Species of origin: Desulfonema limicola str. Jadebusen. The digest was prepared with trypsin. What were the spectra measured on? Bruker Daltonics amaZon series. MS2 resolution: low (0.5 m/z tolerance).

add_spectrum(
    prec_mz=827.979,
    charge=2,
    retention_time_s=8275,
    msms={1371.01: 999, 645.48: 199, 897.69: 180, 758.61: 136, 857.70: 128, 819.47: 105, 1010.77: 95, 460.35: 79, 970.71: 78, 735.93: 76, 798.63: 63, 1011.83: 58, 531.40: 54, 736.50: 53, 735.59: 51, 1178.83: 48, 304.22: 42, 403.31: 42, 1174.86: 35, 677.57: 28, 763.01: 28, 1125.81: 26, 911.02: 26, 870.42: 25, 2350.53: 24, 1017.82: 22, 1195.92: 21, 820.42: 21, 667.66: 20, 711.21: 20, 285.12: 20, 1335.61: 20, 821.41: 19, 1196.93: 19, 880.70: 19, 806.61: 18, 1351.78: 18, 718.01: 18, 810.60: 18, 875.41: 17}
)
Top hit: GQVPVGFLVLNAGVER
Confidence: high
PTMs: none | Elemental formula: C75H123N21O21 | Bonds covered: 11 of 15 | From protein: Propionate-CoA ligase (prpE2, A0A975BCD6) | Position in protein: 537-552 | Order not fixed by the main ion series: G1-Q2, P4-V5, G6-F7, E15-R16
Fragment matches: y2 +ER 304.22, y3 +V 403.31, y4 +G 460.35, y5 +A 531.40, y6 +N 645.48, y7 +L 758.61, y8 +V 857.70, y9 +L 970.71, y11 +GF 1174.86, y13 +PV 1371.01, y14++ +V 735.59, b8 798.63, b9 +V 897.69, b10 +L 1010.77, b12 +NA 1195.92, b7-H2O 667.66, b9-NH3 880.70, b12-NH3 1178.83, b10 13C 1011.83, b12 13C 1196.93